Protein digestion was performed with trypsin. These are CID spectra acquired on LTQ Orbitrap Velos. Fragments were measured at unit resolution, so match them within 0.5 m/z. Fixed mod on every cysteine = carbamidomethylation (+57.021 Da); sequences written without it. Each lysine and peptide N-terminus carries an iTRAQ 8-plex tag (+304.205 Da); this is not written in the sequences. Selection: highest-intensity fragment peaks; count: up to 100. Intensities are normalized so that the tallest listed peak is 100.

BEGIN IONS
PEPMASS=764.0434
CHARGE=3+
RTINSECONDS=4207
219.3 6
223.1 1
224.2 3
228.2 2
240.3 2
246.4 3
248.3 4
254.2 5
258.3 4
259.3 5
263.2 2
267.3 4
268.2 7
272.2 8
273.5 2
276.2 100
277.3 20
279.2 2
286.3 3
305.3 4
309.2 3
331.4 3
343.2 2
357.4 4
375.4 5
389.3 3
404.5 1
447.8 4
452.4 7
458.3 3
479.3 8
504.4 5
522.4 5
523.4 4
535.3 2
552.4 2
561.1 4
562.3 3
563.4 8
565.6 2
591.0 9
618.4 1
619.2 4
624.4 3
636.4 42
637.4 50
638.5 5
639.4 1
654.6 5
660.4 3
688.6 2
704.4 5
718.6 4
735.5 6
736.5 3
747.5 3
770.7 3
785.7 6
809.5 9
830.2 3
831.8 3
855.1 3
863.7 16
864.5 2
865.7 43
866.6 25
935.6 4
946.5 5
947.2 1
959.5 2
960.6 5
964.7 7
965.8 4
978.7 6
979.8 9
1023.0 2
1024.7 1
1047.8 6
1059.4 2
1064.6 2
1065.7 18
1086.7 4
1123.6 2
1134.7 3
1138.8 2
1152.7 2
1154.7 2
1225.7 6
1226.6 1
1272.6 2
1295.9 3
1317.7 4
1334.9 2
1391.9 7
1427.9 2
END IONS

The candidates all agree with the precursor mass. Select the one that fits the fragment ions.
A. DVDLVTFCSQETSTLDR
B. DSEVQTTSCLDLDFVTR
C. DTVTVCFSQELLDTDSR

DSEVQTTSCLDLDFVTR, choice B.

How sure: 99%
Peak annotations: 258.3 y2-H2O+ | 259.3 y2-NH3+ | 276.2 y2+ | 357.4 y3-H2O+ | 375.4 y3+ | 479.3 a2+ | 522.4 y4+ | 636.4 b3+ | 637.4 y5+ | 638.5 y5+ isotope | 735.5 b4+ | 736.5 b4+ isotope | 863.7 b5+ | 864.5 b5+ isotope | 865.7 y7+ | 866.6 y7+ isotope | 964.7 b6+ | 965.8 b6+ isotope | 978.7 y8+ | 1065.7 b7+ | 1138.8 y9+ | 1152.7 b8+ | 1225.7 y10+ | 1226.6 y10+ isotope | 1427.9 y12+